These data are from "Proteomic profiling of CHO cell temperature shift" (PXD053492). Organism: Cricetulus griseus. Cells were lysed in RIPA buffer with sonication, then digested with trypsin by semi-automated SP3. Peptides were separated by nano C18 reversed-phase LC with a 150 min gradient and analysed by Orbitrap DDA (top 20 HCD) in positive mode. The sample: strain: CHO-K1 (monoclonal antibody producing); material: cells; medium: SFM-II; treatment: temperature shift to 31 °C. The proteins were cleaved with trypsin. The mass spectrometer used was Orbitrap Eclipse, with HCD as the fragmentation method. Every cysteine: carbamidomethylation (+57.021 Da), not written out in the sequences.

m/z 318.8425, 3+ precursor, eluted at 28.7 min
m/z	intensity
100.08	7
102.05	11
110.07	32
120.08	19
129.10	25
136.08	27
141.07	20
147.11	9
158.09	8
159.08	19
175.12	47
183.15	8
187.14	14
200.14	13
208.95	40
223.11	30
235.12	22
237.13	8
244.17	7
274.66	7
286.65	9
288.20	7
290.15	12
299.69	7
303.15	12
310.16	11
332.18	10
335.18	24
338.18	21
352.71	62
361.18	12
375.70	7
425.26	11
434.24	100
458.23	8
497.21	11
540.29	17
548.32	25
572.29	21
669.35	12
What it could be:
* ATLPPHYR (almost certain, 98%)
Molecular formula: C44H67N13O11
Theoretical neutral mass: 953.5083 Da
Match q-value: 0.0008
Observed mass: 953.506 Da
Stretches of unproven order: A1-L3, P5-H6
Fragment matches: 175.12 y(1); 110.07 H immonium; 136.08 Y immonium; 335.18 y(5)^2; 572.29 y(4); 338.18 y(2); 669.35 y(5); 286.65 y(4)^2; 158.09 y(1)-NH3